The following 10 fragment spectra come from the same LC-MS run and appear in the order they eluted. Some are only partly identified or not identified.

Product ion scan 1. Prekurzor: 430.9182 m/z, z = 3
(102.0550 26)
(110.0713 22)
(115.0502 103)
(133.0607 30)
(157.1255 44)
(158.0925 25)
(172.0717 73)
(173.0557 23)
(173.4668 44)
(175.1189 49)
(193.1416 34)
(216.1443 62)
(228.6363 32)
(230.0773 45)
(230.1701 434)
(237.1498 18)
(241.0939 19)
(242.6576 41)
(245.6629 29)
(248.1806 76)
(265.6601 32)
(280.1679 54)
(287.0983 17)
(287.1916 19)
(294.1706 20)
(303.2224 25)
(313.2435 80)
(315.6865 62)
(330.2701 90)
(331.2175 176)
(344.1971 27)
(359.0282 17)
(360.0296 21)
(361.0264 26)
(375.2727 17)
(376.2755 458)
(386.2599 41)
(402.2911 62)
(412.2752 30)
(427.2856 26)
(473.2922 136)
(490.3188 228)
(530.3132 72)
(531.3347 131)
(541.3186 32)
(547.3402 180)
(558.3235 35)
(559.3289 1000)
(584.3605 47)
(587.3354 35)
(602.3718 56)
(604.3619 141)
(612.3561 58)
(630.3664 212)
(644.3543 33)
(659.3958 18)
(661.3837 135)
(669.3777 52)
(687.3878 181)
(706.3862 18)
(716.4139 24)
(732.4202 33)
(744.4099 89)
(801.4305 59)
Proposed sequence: [+229.1629]-TVEAGGGNK[+229.1629] (0.99)
PTMs: a TMT 6/10/11-plex tag on the N-terminus and a TMT 6/10/11-plex tag on K9
Termini: one end was not made by the enzyme
Explained peaks:
imm(E)	102.0550
int. GG	115.0502
int. GN	172.0717
tag ion	230.1701
y2-NH3^2	237.1498
y2^2	245.6629
y3-NH3^2	265.6601
y4-NH3^2	294.1706
a1	303.2224
b1	331.2175
y1	376.2755
a2	402.2911
b2-H2O	412.2752
y2-NH3	473.2922
y2	490.3188
y3-NH3	530.3132
a3	531.3347
b3-H2O	541.3186
y3	547.3402
b3	559.3289
y4-NH3	587.3354
a4	602.3718
y4	604.3619
b4-H2O	612.3561
b4	630.3664
y5-NH3	644.3543
a5	659.3958
y5	661.3837
b5-H2O	669.3777
b5	687.3878
a6	716.4139
y6	732.4202
b6	744.4099
b7	801.4305

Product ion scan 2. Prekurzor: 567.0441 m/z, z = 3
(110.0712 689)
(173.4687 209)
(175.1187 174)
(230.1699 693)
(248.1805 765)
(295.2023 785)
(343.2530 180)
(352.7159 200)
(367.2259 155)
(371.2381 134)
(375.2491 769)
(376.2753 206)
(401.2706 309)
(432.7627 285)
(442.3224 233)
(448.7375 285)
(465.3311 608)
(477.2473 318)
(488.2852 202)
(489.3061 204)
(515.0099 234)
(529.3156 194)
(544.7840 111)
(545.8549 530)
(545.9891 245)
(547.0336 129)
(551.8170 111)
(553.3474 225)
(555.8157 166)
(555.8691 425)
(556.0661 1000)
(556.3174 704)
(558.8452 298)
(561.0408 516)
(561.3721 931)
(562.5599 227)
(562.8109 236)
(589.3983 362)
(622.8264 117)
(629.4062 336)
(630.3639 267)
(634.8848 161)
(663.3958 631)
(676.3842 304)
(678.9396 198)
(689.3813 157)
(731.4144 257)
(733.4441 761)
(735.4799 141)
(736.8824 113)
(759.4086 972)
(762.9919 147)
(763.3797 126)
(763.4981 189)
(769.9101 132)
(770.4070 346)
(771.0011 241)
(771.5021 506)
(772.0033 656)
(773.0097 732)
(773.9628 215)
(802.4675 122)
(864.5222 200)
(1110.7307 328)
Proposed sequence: [+229.1629]-LVPVK[+229.1629]N[+0.9840]GK[+229.1629]R (0.95)
PTMs: a TMT 6/10/11-plex tag on the N-terminus, a TMT 6/10/11-plex tag on K5, deamidation on N6 and a TMT 6/10/11-plex tag on K8
Explained peaks:
y1	175.1187
tag ion	230.1699
y3^2	295.2023
b1	343.2530
y4^2	352.7159
b2	442.3224
b6^2	555.8691
parent-H2O^3	561.0408
parent-NH3^3	561.3721
y3	589.3983
y7^2	629.4062
y8^2	678.9396
b6	1110.7307

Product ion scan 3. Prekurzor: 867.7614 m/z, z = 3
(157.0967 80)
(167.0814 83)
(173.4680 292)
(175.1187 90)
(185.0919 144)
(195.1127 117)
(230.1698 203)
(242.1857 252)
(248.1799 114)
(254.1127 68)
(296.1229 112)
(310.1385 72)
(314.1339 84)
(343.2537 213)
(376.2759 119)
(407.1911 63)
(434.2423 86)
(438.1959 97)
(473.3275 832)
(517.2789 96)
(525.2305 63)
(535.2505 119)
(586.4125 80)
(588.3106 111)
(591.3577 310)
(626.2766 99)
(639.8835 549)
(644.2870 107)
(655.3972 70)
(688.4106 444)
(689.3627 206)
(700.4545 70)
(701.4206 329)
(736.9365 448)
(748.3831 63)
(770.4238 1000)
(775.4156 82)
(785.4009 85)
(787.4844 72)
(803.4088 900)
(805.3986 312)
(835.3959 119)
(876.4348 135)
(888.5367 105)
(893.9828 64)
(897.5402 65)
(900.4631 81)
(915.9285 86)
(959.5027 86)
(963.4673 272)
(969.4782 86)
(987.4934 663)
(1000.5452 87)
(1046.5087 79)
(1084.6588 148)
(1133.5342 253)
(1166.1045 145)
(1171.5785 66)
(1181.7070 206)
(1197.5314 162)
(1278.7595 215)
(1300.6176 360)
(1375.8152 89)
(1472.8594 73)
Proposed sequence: [+229.1629]-LPSQDPPPDQVSM[+15.9949]SAGC[+57.0215]SNVLR at M+1 (0.90)
PTMs: a TMT 6/10/11-plex tag on the N-terminus, oxidation on M13 and carbamidomethylation on C17
Explained peaks:
y1	175.1187
tag ion	230.1698
b1	343.2537
b4	655.3972
y6	748.3831
b5	770.4238
y7	805.3986
y8	876.4348
y17^2	915.9285
y9	963.4673
y10-CH4SO	1046.5087
y11-CH4SO	1133.5342
y11	1197.5314

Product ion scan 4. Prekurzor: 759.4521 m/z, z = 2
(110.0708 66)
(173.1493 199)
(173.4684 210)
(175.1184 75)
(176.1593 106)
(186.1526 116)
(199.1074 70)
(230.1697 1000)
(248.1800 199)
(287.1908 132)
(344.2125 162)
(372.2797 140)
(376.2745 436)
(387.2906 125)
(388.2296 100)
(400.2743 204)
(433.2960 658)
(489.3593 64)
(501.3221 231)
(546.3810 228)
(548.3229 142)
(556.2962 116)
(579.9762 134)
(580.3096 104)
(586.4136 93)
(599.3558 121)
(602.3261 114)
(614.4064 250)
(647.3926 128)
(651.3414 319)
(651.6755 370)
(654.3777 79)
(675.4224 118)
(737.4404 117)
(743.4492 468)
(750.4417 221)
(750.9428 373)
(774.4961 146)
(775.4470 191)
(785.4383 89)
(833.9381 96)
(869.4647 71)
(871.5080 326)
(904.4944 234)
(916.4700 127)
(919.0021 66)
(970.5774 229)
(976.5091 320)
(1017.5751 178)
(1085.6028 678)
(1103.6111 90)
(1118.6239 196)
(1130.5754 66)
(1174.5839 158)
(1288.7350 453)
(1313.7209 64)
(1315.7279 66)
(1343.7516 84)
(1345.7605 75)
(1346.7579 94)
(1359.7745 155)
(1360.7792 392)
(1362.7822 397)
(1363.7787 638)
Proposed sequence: [+229.1629]-GLTLEQVD[+57.0215]K[+229.1629] (0.90)
PTMs: a TMT 6/10/11-plex tag on the N-terminus, carbamidomethylation on D8 and a TMT 6/10/11-plex tag on K9
Explained peaks:
tag ion	230.1697
b1	287.1908
a2	372.2797
y1	376.2745
y4^2	388.2296
b2	400.2743
b3	501.3221
y2	548.3229
a4	586.4136
b4	614.4064
y3	647.3926
b5	743.4492
parent-H2O^2	750.4417
parent-NH3^2	750.9428
y4	775.4470
b6	871.5080
y5	904.4944
b7	970.5774
y6	1017.5751
y7	1118.6239

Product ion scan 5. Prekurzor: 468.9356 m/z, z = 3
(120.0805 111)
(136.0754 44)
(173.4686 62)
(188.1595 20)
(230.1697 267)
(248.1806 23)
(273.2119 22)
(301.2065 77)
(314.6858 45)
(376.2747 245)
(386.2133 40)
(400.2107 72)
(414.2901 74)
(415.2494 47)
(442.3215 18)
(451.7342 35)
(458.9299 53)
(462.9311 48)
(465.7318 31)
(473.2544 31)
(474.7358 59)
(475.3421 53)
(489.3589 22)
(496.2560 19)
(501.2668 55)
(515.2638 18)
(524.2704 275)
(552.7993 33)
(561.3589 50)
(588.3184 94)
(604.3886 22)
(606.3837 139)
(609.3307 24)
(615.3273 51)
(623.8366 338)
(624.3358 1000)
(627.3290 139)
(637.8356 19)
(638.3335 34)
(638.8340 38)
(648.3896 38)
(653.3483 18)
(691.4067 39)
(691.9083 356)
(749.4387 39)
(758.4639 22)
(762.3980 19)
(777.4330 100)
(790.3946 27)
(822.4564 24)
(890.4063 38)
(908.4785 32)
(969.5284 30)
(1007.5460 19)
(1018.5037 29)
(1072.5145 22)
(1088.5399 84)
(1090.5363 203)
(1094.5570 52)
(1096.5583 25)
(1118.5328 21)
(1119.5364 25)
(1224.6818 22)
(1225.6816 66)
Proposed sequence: [+229.1629]-AIFSEMVK[+229.1629] and a sodium ion in place of a proton (+21.982 Da), position not fixed by the fragments (0.90)
Explained peaks:
imm(F)	120.0805
tag ion	230.1697
a1	273.2119
b1	301.2065
y1	376.2747
b2	414.2901
parent-H2O^3	462.9311
y2	475.3421
y6^2	496.2560
y7^2	552.7993
b3	561.3589
y3	606.3837
b4	648.3896

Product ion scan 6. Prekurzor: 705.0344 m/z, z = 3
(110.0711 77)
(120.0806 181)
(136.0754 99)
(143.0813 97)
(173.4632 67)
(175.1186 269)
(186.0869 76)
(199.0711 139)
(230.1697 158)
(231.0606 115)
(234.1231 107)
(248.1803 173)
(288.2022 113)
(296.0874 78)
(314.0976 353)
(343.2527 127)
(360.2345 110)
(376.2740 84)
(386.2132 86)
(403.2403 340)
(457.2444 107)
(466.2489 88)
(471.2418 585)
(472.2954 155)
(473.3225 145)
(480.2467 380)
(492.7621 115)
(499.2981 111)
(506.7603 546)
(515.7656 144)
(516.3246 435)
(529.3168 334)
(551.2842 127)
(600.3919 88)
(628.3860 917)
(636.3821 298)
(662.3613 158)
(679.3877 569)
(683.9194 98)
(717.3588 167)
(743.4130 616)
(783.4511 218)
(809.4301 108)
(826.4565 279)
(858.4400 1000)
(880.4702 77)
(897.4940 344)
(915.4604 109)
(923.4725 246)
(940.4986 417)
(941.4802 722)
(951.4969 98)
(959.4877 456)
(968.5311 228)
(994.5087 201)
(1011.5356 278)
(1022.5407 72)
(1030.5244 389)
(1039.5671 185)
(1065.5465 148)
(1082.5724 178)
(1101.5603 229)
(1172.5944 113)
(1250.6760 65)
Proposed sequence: unassigned

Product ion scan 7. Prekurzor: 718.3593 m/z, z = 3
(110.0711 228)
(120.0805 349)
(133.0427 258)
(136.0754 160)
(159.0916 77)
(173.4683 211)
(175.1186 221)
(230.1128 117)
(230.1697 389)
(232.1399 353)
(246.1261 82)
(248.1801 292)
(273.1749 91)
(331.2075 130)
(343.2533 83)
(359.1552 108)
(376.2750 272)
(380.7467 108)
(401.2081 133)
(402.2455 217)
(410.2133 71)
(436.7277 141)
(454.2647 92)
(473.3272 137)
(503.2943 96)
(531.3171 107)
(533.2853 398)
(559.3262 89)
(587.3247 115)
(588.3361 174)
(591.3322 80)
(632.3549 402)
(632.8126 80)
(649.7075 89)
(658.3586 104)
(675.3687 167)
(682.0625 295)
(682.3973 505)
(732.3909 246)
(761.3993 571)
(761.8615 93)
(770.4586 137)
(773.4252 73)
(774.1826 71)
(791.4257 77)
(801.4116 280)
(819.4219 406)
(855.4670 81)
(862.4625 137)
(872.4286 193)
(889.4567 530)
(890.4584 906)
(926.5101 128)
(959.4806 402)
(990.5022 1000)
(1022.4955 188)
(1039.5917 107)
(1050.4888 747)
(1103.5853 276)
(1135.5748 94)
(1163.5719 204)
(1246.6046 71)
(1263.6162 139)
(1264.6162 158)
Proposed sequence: [+229.1629]-IGMGSGSAC[+57.0215]ITQEVMAVGR (0.99)
PTMs: a TMT 6/10/11-plex tag on the N-terminus and carbamidomethylation on C9
Explained peaks:
imm(C(cam))	133.0427
y1	175.1186
int. TQ	230.1128
tag ion	230.1697
y2	232.1399
y3	331.2075
b1	343.2533
int. TQE	359.1552
y4	402.2455
b3	531.3171
y5	533.2853
b4	588.3361
y6	632.3549
b5	675.3687
b6	732.3909
y7	761.3993
a7	791.4257
b7-H2O	801.4116
b7	819.4219
a8	862.4625
y8-NH3	872.4286
y8	889.4567
b8	890.4584
y9	990.5022
a9	1022.4955
b9	1050.4888
y10	1103.5853
a10	1135.5748
b10	1163.5719
b11-H2O	1246.6046
y11	1263.6162
b11	1264.6162

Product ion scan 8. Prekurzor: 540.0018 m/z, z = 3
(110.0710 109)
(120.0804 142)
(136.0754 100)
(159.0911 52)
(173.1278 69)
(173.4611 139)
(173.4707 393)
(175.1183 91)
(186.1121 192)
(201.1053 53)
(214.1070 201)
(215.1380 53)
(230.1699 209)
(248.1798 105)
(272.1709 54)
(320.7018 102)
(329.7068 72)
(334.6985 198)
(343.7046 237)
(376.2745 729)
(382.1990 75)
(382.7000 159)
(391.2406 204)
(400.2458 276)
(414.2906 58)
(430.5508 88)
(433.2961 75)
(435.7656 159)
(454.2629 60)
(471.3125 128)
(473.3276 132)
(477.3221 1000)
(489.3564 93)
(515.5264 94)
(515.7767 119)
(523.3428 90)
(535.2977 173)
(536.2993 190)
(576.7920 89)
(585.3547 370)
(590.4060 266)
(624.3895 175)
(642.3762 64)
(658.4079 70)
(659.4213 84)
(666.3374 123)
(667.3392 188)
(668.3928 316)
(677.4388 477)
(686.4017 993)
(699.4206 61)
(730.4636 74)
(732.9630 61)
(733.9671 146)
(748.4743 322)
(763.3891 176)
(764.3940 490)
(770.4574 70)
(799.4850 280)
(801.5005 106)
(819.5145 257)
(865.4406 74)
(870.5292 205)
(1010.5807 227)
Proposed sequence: [+229.1629]-GALNTLAASLTK[+229.1629] (0.99)
PTMs: a TMT 6/10/11-plex tag on the N-terminus and a TMT 6/10/11-plex tag on K12
Termini: one end was not made by the enzyme
Explained peaks:
int. TL	215.1380
tag ion	230.1699
y1	376.2745
b3	471.3125
y2	477.3221
b4	585.3547
y3	590.4060
a5	658.4079
y4-H2O	659.4213
b5-H2O	668.3928
y4	677.4388
b5	686.4017
y5-H2O	730.4636
y5	748.4743
b6	799.4850
y6-H2O	801.5005
y6	819.5145
b7	870.5292
b9-H2O	1010.5807

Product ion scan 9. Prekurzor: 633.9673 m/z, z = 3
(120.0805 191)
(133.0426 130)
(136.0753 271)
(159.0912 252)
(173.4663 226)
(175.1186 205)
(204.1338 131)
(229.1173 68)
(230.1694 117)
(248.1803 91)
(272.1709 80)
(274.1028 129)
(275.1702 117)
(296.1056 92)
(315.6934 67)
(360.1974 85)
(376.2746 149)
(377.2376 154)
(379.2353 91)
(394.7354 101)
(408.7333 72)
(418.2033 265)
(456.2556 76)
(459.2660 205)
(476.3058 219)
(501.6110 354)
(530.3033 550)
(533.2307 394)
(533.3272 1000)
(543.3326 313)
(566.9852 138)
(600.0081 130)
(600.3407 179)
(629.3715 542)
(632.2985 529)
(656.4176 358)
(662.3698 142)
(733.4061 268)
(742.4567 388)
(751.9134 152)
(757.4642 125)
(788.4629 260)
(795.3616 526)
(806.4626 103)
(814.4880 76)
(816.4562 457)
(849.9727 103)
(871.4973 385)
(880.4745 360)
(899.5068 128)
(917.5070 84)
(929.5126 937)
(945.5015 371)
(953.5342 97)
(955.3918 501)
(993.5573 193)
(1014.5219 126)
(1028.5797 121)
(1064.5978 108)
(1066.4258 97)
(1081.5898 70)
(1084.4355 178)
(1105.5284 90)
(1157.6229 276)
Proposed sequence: [+229.1629]-FVGPWEC[+57.0215]YVDNER (0.99)
PTMs: a TMT 6/10/11-plex tag on the N-terminus and carbamidomethylation on C7
Termini: one end was not made by the enzyme
Explained peaks:
imm(F)	120.0805
imm(C(cam))	133.0426
imm(Y)	136.0753
imm(W)	159.0912
y1	175.1186
tag ion	230.1694
b1	377.2376
y3	418.2033
b2	476.3058
y4	533.2307
b3	533.3272
y5	632.2985
a5	788.4629
y6	795.3616
b5	816.4562
a6	917.5070
b6	945.5015
y7	955.3918
y8-H2O	1066.4258
y8	1084.4355
b7	1105.5284

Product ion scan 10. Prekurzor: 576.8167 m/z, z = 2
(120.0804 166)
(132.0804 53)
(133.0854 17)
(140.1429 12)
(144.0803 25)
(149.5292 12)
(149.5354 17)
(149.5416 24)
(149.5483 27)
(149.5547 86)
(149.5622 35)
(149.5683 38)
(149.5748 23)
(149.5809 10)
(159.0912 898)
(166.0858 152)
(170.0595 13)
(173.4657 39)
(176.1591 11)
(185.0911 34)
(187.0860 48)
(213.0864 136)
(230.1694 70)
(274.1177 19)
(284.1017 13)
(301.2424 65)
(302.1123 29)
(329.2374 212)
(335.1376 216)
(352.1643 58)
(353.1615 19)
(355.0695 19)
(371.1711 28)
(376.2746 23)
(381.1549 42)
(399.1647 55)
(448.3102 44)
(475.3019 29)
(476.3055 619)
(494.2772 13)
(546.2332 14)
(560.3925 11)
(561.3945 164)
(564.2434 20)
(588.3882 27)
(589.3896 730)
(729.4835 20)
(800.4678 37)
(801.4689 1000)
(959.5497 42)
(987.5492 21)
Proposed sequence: [+229.1629]-VFIPDWF (0.95)
PTMs: a TMT 6/10/11-plex tag on the N-terminus
Termini: one end was not made by the enzyme
Explained peaks:
imm(F)	120.0804
imm(W)	159.0912
y1	166.0858
int. PD-CO	185.0911
int. PD	213.0864
tag ion	230.1694
int. DW-CO	274.1177
a1	301.2424
int. DW	302.1123
b1	329.2374
y2	352.1643
int. PDW	399.1647
a2	448.3102
b2	476.3055
y4-H2O	546.2332
a3	561.3945
y4	564.2434
b3	589.3896
b5	801.4689
a6	959.5497
b6	987.5492

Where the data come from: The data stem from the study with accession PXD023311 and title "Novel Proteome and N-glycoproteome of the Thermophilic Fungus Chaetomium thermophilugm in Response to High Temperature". The sample derives from Thermochaetoides thermophila. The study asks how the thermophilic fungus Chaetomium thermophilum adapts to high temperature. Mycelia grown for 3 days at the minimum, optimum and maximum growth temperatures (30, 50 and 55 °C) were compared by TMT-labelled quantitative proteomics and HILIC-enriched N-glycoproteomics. Sample details: strain: CGMCC 3.17990; material: mycelium; medium: CCM medium; time: 3 days growth; temperature: 30, 50 and 55 °C mixed in one TMT set; fraction: 15. The sample was digested using trypsin. Measured on Q Exactive Plus (HCD).